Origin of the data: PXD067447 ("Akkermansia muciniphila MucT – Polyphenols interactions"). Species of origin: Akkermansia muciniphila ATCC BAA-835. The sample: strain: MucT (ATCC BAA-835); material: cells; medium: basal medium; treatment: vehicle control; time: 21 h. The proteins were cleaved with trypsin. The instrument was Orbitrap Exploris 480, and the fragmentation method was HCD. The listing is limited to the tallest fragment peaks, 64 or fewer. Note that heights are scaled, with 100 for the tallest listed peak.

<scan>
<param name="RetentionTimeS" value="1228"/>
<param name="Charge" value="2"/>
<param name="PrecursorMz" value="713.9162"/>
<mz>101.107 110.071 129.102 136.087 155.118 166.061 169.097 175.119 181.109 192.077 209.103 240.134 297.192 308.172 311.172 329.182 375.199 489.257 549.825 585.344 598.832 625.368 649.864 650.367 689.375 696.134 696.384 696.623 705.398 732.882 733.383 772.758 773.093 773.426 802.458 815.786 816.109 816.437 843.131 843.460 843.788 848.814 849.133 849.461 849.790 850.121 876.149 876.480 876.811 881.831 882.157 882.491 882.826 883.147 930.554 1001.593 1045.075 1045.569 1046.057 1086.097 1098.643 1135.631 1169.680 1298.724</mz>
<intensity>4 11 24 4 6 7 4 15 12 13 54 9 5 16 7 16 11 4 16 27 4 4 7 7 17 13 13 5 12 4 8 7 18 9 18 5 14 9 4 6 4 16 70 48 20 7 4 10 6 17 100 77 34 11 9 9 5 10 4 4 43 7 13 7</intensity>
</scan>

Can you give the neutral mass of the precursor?
In daltons, 1425.818, from (m/z − 1.00728) × 2.

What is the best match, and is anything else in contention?
KEAPAKLSLWQR
Conf.: almost certain

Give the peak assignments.
175.119,y(1)
489.257,y(3)
689.375,y(5)
802.458,y(6)
930.554,y(7)
1001.593,y(8)
1098.643,y(9)
549.825,y(9)²⁺
1169.680,y(10)
585.344,y(10)²⁺
1298.724,y(11)
649.864,y(11)²⁺
329.182,b(3)
625.368,b(6)
240.134,b(2)-H2O
311.172,b(3)-H2O
101.107,a(1)
705.398,precursor-NH3²⁺
297.192,int. PAK
650.367,y(11)²⁺ isotope

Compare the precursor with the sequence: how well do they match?
Calculated m/z: 713.9119; error: +6.0 ppm.

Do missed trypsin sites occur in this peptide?
2 skipped, after K1 and K6.

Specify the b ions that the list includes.
b3 and b6.

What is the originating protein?
RNP-1 like RNA-binding protein (Amuc_0967, B2UQR4), residues 41 to 52.